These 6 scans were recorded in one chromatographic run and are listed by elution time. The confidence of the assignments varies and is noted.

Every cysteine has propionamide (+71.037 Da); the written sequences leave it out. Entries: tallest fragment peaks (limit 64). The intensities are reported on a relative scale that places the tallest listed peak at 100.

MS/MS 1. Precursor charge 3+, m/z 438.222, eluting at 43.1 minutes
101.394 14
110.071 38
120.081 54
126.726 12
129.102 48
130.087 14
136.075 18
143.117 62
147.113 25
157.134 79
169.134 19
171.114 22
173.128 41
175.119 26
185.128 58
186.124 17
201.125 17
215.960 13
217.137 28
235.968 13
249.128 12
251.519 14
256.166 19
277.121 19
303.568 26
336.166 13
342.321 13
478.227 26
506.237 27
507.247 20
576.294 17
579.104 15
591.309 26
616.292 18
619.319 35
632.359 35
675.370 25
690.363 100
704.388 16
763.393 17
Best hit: no confident match

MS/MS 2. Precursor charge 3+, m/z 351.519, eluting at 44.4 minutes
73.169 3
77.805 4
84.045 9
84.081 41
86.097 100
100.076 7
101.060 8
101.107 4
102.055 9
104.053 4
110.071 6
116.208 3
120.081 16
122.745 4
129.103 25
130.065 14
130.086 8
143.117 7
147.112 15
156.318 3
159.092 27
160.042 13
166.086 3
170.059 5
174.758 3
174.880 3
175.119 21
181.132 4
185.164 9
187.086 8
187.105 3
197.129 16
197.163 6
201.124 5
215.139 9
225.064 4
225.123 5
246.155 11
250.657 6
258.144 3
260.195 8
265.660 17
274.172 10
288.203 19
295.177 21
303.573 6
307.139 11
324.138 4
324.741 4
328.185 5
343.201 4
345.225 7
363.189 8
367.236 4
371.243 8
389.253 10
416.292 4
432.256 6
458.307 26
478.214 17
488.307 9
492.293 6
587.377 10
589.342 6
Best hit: not identified

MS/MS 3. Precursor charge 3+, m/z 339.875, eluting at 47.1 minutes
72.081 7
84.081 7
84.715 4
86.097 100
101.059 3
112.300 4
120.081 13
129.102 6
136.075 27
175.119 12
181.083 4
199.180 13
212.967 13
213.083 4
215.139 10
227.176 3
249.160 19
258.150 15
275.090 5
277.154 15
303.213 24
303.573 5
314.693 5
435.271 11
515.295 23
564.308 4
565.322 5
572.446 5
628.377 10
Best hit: LYLLPDKR [80%]
Annotated peaks:
72.081 7 ?
84.081 7 immonium K-NH3
84.715 4 ?
86.097 100 immonium L/I
101.059 3 ?
112.300 4 ?
120.081 13 ?
129.102 6 ?
136.075 27 immonium Y
175.119 12 y1
181.083 4 ?
199.180 13 LL-CO internal
212.967 13 ?
213.083 4 ?
215.139 10 ?
227.176 3 LL internal
249.160 19 a2
258.150 15 y4++
275.090 5 ?
277.154 15 b2
303.213 24 y2
303.573 5 ?
314.693 5 y5++
435.271 11 ?
515.295 23 y4
564.308 4 ?
565.322 5 ?
572.446 5 ?
628.377 10 y5

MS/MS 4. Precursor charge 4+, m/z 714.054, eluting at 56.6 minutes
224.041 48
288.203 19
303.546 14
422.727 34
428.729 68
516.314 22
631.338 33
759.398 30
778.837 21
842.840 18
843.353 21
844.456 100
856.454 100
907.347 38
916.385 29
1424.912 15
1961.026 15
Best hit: no reliable match

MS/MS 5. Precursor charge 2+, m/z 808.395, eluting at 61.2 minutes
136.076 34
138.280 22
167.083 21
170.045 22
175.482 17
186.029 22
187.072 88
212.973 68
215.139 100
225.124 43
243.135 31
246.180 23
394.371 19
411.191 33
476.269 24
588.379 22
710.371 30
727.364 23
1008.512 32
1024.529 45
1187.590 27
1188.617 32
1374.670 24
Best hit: unknown

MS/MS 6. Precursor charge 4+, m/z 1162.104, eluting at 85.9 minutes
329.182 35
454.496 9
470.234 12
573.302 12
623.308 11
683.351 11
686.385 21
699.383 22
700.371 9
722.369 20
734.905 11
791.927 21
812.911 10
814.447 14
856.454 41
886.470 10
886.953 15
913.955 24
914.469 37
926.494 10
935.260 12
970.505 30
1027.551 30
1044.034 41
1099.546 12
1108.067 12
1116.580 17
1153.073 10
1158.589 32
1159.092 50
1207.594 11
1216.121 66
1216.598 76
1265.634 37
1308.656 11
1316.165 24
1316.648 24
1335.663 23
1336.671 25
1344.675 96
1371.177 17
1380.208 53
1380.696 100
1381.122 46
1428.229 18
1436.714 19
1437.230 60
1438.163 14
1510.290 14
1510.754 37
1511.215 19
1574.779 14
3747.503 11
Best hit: none found

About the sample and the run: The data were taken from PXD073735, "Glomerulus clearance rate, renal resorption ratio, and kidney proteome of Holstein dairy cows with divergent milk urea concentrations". Organism: Bos taurus. Peptides were generated by digestion with trypsin. Data were collected on Q Exactive HF.